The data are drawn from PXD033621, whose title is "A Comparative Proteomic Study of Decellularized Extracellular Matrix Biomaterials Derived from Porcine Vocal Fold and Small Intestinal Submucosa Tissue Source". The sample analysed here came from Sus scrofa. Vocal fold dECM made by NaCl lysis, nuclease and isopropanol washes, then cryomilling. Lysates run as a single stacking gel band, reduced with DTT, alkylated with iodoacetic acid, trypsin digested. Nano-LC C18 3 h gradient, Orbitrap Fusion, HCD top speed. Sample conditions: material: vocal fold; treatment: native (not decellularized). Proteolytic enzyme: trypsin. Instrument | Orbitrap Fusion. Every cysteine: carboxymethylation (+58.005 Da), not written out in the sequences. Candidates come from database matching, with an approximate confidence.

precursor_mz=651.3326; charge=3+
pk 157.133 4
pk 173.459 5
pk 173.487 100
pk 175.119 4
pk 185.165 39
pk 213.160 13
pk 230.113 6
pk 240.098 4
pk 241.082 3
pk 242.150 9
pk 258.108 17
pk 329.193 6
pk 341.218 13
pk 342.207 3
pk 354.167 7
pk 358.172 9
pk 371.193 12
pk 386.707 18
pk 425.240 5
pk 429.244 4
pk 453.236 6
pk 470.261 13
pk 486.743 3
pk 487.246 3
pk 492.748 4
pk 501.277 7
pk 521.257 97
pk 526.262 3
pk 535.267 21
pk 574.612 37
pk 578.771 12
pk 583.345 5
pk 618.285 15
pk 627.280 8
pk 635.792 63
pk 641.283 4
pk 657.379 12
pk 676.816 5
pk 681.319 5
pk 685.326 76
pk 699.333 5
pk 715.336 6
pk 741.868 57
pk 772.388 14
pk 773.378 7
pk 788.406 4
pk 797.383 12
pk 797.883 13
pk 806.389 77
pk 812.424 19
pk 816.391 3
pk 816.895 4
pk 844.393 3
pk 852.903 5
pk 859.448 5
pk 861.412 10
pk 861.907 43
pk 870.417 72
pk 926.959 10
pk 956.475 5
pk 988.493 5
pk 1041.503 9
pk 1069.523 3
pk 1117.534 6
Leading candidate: VLQELVNDGPDDRPAGTR
Probability correct: 99%
Mods: none | Formula: C81H134N26O30 | Calculated mass: 1950.9759 Da | Explained intensity: 70% | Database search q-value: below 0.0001 | Order taken from the database: P10-D11, P14-T17
Assigned peaks: 175.119 = y1; 185.165 = a2; 213.160 = b2; 230.113 = int(AGT); 240.098 = int(QE-H2O); 242.150 = int(LQ); 258.108 = int(QE); 329.193 = y6(2+); 341.218 = b3; 371.193 = int(LQE); 386.707 = y7(2+); 453.236 = b4-NH3; 470.261 = b4; 492.748 = y9(2+); 501.277 = y5; 521.257 = y10(2+); 578.771 = y11(2+); 583.345 = b5; 627.280 = y12-NH3(2+); 635.792 = y12(2+); 657.379 = y6; 676.816 = y13-NH3(2+); 685.326 = y13(2+); 741.868 = y14(2+); 797.383 = y15-H2O(2+); 797.883 = y15-NH3(2+); 806.389 = y15(2+); 861.412 = y16-H2O(2+); 861.907 = y16-NH3(2+); 870.417 = y16(2+); 926.959 = y17(2+); 1041.503 = y10